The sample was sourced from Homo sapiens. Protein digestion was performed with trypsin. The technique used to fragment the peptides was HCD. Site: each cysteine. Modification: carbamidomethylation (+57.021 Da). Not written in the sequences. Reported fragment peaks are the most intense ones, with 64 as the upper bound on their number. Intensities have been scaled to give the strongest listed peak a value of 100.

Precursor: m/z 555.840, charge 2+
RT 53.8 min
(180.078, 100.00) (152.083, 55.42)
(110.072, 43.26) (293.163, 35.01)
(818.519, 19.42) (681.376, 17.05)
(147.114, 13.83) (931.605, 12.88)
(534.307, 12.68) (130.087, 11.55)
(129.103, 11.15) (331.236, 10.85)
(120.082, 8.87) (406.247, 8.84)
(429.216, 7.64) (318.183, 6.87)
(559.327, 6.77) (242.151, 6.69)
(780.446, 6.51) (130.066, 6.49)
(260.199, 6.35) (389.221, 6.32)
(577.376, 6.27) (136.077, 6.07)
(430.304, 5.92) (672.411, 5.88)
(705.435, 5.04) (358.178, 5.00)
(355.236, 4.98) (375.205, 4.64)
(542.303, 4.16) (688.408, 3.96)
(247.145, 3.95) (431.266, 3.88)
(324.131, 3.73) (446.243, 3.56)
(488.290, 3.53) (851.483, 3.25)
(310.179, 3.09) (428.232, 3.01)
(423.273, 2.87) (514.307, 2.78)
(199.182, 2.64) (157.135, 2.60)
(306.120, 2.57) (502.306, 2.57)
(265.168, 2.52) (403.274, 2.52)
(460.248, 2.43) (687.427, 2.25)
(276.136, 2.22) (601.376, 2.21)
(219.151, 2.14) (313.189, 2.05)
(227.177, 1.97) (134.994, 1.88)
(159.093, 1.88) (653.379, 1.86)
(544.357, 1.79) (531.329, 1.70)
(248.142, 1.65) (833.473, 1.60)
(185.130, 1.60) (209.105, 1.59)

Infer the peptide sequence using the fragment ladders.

Taking the precursor at m/z 555.840 with its charge of 2+, we get a neutral mass of 1109.665 Da.

The y series is read from the C-terminus and starts from water plus a proton (19.018):
y1 147.114: +128.096 = K
y2 260.199: +113.085 = L/I
y3 331.236: +71.037 = A
y4 430.304: +99.068 = V
y5 577.376: +147.072 = F
y6 705.435: +128.059 = Q
y7 818.519: +113.084 = L/I
y8 931.605: +113.086 = L/I
Last y -> MH+ (whole peptide): 179.07 = H with the terminal +42.01

For the b series, read from the N-terminus and start from a proton (1.007):
b1 180.078: +179.071 = H with the terminal +42.01
b2 293.163: +113.085 = L/I
b3 406.247: +113.084 = L/I
b4 534.307: +128.060 = Q
b5 681.376: +147.069 = F
b6 780.446: +99.070 = V
b7 851.483: +71.037 = A
Delta mass, final b ion to full peptide (MH+ minus water): 241.18 = maybe K + L/I; order not shown

Sequence matched: [+42.0106]-HILQFVAIK (theoretical mass 1109.660 Da). Caveat: nothing in these steps tells L from I.

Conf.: 0.99
Labelled peaks: y1 (147.114), y2 (260.199), y3 (331.236), y4 (430.304), y5 (577.376), y6 (705.435), y7 (818.519), y8 (931.605), b1 (180.078), b2 (293.163), b3 (406.247), b4 (534.307), b5 (681.376), b6 (780.446), b7 (851.483), y1-H2O (129.103), y1-NH3 (130.087), y6-NH3 (688.408), b7-H2O (833.473), a1 (152.083), a2 (265.168), a5 (653.379), AI-CO internal (157.135), AI internal (185.130), IL-CO internal (199.182), FV-CO internal (219.151), IL internal (227.177), LQ internal (242.151), FV internal (247.145), QF-CO internal (248.142), QF internal (276.136), FVA internal (318.183), ILQ internal (355.236), QFV internal (375.205), LQF internal (389.221), FVAI internal (431.266), QFVA internal (446.243), LQFV internal (488.290), ILQF internal (502.306), immonium H (110.072), immonium F (120.082)